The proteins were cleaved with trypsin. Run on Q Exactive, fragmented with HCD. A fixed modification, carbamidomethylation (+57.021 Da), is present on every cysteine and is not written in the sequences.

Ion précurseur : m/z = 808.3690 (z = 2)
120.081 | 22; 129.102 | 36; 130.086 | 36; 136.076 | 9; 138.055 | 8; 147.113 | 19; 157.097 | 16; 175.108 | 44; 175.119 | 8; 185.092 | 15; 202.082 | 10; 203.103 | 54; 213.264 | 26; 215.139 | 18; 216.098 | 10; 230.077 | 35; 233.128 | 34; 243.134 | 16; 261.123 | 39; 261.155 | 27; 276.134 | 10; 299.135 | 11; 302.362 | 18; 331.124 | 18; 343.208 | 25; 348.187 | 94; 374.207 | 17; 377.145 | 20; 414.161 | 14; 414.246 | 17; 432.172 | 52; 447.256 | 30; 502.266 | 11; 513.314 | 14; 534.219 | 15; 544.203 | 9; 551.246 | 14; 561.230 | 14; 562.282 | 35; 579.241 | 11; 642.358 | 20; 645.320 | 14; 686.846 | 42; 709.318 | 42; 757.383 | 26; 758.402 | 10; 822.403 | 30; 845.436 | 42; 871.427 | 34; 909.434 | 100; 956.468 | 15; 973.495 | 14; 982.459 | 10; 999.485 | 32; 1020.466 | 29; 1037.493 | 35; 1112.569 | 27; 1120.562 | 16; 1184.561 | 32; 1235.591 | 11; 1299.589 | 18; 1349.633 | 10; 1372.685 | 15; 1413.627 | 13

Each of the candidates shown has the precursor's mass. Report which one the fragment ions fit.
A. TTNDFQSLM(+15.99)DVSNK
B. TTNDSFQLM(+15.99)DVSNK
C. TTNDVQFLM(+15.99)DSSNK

TTNDFQSLM(+15.99)DVSNK, listed as A. The counts of b and y ions that match are 15 for A, 12 for B and 8 for C.

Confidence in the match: 99%
Fragment annotation:
| m/z | ion |
|---|---|
| 909.43 | y8 |
| 348.19 | y3 |
| 203.10 | b2 |
| 432.17 | b4 |
| 175.11 | a2 |
| 845.44 | y8-CH4SO |
| 709.32 | y6 |
| 130.09 | y1-NH3 |
| 129.10 | y1-H2O |
| 230.08 | internal ND |
| 1037.49 | y9 |
| 562.28 | y5 |
| 1184.56 | y10 |
| 822.40 | y7 |
| 447.26 | y4 |
| 1020.47 | y9-NH3 |
| 261.16 | y2 |
| 120.08 | imm. F |
| 377.15 | internal NDF |
| 147.11 | y1 |
| 331.12 | internal TND |
| 1299.59 | y11 |
| 1120.56 | y10-CH4SO |
| 185.09 | b2-H2O |
| 645.32 | y6-CH4SO |
| 973.50 | y9-CH4SO |
| 414.16 | b4-H2O |
| 551.25 | a5 |
| 561.23 | b5-H2O |
| 1413.63 | y12 |
| 579.24 | b5 |
| 299.14 | b3-H2O |
| 1235.59 | y11-CH4SO |
| 202.08 | internal SN |
| 276.13 | internal FQ |
| 216.10 | internal TN |
| 1349.63 | y12-CH4SO |
| 758.40 | y7-CH4SO |
Looks chimeric with: IEPYLQNDEVAPAR/2 at m/z 807.91, with y1 175.12, b2 243.13, y3 343.21, y4 414.25, y5 513.31, y6 642.36, y7 757.38, y8 871.43, y9 999.49, y10 1112.57, y12 1372.69